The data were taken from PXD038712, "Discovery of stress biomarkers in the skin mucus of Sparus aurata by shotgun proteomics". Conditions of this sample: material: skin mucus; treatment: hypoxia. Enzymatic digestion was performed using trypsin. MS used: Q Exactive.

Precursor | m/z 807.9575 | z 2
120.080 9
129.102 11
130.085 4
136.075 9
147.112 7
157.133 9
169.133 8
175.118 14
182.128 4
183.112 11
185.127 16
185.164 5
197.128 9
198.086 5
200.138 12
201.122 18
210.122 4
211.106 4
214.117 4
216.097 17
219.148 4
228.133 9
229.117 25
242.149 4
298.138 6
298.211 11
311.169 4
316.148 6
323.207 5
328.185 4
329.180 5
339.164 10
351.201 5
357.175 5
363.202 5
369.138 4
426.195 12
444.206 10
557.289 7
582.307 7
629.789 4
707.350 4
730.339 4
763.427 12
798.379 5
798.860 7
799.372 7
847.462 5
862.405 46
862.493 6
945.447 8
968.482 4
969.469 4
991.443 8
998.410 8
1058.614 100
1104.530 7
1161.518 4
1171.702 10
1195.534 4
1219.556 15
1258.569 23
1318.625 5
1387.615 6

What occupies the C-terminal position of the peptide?
Arginine, R.

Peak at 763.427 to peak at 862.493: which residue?
Observed 99.066, residue mass 99.068, matched to valine (V).

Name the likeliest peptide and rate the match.
DLSQLPVVTSSTIVR
Estimated confidence: 99%
Other possibilities: -

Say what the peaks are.
* 175.12 = y1
* 763.43 = y7
* 862.49 = y8
* 1058.61 = y10
* 1171.70 = y11
* 229.12 = b2
* 316.15 = b3
* 444.21 = b4
* 557.29 = b5
* 211.11 = b2-H2O
* 298.14 = b3-H2O
* 426.20 = b4-H2O
* 201.12 = a2
* 311.17 = internal-LSQ-H2O
* 329.18 = internal-LSQ
Likely co-fragmented peptide: ALLVDLEPGTMDSVR, 2+, precursor 808.42. Ions: b2 185.13, b3 298.21, y8 862.41, y9 991.44, y10 1104.53, y11 1219.56, y12 1318.63